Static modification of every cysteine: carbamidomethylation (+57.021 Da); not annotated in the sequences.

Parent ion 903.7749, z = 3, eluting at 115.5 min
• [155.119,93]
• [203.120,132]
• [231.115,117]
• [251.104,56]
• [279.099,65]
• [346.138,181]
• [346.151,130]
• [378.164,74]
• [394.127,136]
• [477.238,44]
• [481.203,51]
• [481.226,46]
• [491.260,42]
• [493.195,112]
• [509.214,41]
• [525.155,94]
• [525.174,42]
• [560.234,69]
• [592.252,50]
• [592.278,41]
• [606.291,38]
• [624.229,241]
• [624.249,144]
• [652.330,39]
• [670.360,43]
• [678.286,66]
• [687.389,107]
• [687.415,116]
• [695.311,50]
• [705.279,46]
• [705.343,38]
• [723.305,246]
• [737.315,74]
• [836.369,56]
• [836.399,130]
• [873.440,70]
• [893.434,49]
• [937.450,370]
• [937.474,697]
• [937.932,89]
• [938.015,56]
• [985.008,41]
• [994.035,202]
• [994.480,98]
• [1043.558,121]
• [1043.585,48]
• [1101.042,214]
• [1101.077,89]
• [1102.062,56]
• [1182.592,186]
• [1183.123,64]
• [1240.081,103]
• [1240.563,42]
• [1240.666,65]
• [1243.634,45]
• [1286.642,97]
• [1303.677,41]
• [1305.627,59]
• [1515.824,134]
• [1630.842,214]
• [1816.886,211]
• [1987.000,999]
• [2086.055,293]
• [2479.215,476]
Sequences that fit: {"VMDYDVIGADDVIGETTIDLENRR": 0.99}
Mods: none | Theoretical neutral mass: 2708.2963 Da | Cleavages seen: 13 of 23 | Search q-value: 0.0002 | Organism: Fasciola hepatica | Order not shown by the fragments: V12-I13, G14-D19, L20-R24
Identified fragments: 1987.00 is y18+, 937.47 is y17++, 2479.22 is y22+, 2086.06 is y19+, 723.31 is b6+, 624.23 is b5+, 1101.04 is y20++, 1630.84 is y14+, 1816.89 is y16+, 1182.59 is y21++, 346.14 is b3+, 394.13 is int(DYD), 1515.82 is y13+, 203.12 is a2+, 836.40 is b7+, 1043.56 is y19++, 231.12 is b2+, 493.20 is int(DYDV), 687.39 is y5+, 1240.08 is y22++, 1286.64 is y11-NH3+, 378.16 is int(YDV), 873.44 is y15++, 279.10 is int(DY), 1305.63 is y23++, 251.10 is int(DY-CO), 695.31 is a6+, 705.28 is b6-H2O+, 670.36 is y5-NH3+, 509.21 is b4+, 985.01 is y18-H2O++, 1303.68 is y11+, 652.33 is y11++

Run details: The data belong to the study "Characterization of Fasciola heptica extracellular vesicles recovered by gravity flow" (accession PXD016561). Organism(s): Fasciola hepatica. Recorded for this sample: material: extracellular vesicles from excretory-secretory products; time: adult stage, 5 h culture; extract: gravity flow dialysis isolation. Proteolysis was carried out with trypsin.